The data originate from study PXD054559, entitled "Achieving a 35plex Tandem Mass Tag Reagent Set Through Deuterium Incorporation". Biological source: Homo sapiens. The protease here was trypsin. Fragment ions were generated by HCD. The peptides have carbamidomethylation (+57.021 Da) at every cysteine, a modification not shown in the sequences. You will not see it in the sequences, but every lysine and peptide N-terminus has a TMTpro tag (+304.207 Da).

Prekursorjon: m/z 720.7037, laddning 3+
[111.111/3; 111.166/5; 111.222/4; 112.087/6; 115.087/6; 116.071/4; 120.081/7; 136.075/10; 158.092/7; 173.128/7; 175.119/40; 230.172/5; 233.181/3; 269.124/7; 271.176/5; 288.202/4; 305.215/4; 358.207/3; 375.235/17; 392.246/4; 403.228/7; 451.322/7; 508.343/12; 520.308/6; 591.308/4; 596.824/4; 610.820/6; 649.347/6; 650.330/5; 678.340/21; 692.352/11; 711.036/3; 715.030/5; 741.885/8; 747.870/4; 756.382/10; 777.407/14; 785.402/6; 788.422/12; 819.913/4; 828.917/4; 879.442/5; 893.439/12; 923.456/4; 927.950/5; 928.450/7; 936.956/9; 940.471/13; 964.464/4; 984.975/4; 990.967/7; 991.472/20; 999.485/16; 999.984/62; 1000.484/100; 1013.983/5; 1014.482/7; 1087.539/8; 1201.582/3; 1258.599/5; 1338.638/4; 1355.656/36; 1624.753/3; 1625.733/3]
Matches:
- SQERPGNFYVSSESIR: 0.99
Calculated mass: 2159.0932 Da
Precursor mass error: -1.8 ppm
From protein: Phosphoinositide 3-kinase adapter protein 1 (PIK3AP1, Q6ZUJ8)
Location: 562-577
Organism: Homo sapiens
Fragment annotation: 112.087 -> immonium R-NH3, 120.081 -> immonium F, 136.075 -> immonium Y, 158.092 -> y1-NH3+, 175.119 -> y1+, 269.124 -> internal PGN, 271.176 -> y2-NH3+, 288.202 -> y2+, 305.215 -> intact tag, 358.207 -> y3-NH3+, 375.235 -> y3+, 392.246 -> b1+, 403.228 -> b4++, 520.308 -> b2+, 591.308 -> y5+, 610.820 -> b8++, 649.347 -> b3+, 678.340 -> y6+, 692.352 -> b9++, 715.030 -> prec-NH3+++, 741.885 -> b10++, 747.870 -> y13-NH3++, 756.382 -> y13++, 777.407 -> y7+, 785.402 -> b11++, 788.422 -> b4-NH3+, 819.913 -> b12-H2O++, 828.917 -> b12++, 893.439 -> b13++, 927.950 -> b14-H2O++, 928.450 -> b14-H2O++ isotope, 936.956 -> b14++, 940.471 -> y8+, 984.975 -> b15-NH3++, 1087.539 -> y9+, 1201.582 -> y10+, 1258.599 -> y11+, 1338.638 -> y12-NH3+, 1355.656 -> y12+